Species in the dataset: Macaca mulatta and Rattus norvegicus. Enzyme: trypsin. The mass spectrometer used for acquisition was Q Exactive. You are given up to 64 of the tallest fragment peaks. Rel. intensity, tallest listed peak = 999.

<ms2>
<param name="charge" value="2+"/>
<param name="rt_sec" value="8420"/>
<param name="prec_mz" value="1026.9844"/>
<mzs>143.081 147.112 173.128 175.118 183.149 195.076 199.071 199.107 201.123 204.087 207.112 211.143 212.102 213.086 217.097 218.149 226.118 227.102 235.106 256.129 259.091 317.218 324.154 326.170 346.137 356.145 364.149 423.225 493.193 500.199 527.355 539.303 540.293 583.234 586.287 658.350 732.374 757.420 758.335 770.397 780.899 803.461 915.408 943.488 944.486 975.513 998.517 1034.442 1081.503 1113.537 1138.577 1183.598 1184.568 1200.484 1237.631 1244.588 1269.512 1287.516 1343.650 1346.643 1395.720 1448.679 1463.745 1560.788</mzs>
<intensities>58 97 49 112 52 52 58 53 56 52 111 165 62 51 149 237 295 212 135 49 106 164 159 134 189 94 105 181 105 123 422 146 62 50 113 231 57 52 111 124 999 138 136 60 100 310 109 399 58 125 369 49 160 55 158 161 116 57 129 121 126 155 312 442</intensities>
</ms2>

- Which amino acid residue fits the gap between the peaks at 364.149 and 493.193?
  Gap 129.044: glutamate (E), residue mass 129.043.

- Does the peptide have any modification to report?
  None to report.

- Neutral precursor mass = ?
  Multiplying (m/z − 1.00728) by 2 gives a neutral mass of 2051.954 Da.

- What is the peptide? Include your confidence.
  1) FSEEPPEVYGDFEPLVAK (highly likely, 90%)

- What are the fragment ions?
  y_14++ 780.899
y_14 1560.788
y_5 527.355
y_10 1138.577
y_13 1463.745
y_9 975.513
y_2 218.149
internal EP 227.102
b_3-H2O 346.137
internal PPEV 423.225
internal PL 211.143
y_3 317.218
internal EPP 324.154
y_11 1237.631
b_2-H2O 217.097
y_7 803.461
b_8 915.408
b_2 235.106
internal PEV 326.170
internal PPEVY 586.287
a_2 207.112
internal EE 259.091
b_3 364.149
b_4 493.193
y_1 147.112
internal EEP 356.145
y_13++ 732.374
y_2-NH3 201.123
internal EP-CO 199.107
internal PL-CO 183.149

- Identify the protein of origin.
  Torsin-1A-interacting protein 1 (TOR1AIP1, A0A5F8A4Q5, Macaca mulatta), residues 194 to 211; number of other genes with the same peptide: 1.